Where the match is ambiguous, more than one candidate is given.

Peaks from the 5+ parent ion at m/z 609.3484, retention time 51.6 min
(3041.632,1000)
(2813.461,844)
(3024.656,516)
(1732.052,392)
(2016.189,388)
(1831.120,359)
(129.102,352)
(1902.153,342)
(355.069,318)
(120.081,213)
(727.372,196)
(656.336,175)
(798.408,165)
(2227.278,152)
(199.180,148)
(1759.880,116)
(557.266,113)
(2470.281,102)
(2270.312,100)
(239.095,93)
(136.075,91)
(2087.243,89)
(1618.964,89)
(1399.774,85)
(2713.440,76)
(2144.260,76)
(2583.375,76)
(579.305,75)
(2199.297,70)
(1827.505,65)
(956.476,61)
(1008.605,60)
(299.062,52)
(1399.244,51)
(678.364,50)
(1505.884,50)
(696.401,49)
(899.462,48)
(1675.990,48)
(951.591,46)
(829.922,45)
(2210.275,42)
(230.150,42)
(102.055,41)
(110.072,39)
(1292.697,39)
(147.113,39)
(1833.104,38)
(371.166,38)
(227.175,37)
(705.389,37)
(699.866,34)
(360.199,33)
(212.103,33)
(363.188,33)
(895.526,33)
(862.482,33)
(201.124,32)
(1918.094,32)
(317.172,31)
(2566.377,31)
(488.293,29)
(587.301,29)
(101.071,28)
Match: LIKDDVERGRLPLLLVANAGTAAVGHTDK
Posterior probability: 99%
Runners-up: n/a
Modified residues: none
Chemical formula: C133H228N40O41
Calculated mass: 3041.6986 Da
Explained intensity: 43%
Stretches of unproven order: K3-L13, G25-H26, T27-D28
Fragment ions:
147.113  y1
363.188  y3
557.266  y5
656.336  y6
727.372  y7
798.408  y8
899.462  y9
956.476  y10
227.175  b2
1505.884  b13
1618.964  b14
1732.052  b15
1831.120  b16
1902.153  b17
951.591  b17++
2016.189  b18
1008.605  b18++
2087.243  b19
2144.260  b20
129.102  y1-H2O
1399.774  y27-H2O++
2227.278  b21-H2O
199.180  a2
102.055  imm(E)
110.072  imm(H)

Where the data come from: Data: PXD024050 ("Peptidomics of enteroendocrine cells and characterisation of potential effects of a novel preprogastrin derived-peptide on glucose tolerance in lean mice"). Sampled organism(s): Mus musculus. The protein sample was treated with trypsin for digestion. Spectra were acquired on Q Exactive.